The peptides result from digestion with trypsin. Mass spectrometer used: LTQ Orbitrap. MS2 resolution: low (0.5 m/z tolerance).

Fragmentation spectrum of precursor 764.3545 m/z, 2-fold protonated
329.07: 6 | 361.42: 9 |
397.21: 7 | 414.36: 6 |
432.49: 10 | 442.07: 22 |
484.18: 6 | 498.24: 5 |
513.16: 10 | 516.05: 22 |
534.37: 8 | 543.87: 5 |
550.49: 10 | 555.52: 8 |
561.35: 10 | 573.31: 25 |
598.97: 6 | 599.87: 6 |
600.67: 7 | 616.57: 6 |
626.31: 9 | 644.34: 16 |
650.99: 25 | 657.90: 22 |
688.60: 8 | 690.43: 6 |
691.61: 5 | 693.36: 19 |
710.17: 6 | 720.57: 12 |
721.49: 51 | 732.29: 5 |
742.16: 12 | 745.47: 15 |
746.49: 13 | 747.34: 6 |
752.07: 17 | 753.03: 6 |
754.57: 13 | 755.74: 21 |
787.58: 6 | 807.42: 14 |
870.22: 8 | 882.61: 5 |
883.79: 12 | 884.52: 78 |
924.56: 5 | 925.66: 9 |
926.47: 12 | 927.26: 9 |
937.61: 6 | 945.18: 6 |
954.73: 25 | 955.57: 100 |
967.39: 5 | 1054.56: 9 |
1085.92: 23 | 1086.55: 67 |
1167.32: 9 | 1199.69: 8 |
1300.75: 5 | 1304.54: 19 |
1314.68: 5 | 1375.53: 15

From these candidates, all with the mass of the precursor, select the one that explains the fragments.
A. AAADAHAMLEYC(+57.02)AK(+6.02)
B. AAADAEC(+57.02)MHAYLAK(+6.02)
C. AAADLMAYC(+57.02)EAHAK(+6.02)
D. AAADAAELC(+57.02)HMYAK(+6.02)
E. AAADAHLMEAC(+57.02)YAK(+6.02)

Selected: C, AAADLMAYC(+57.02)EAHAK(+6.02).

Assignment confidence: high, 99%
Marked peaks:
329.07  b4
361.42  y3
432.49  y4
442.07  b5
543.87  y9(2+)
561.35  y5
573.31  b6
626.31  b7-H2O
644.34  b7
657.90  y11(2+)
693.36  y12(2+)
721.49  y6
807.42  b8
884.52  y7
937.61  y8-H2O
955.57  y8
967.39  b9
1086.55  y9
1167.32  b11
1199.69  y10
1304.54  b12
1314.68  y11
1375.53  b13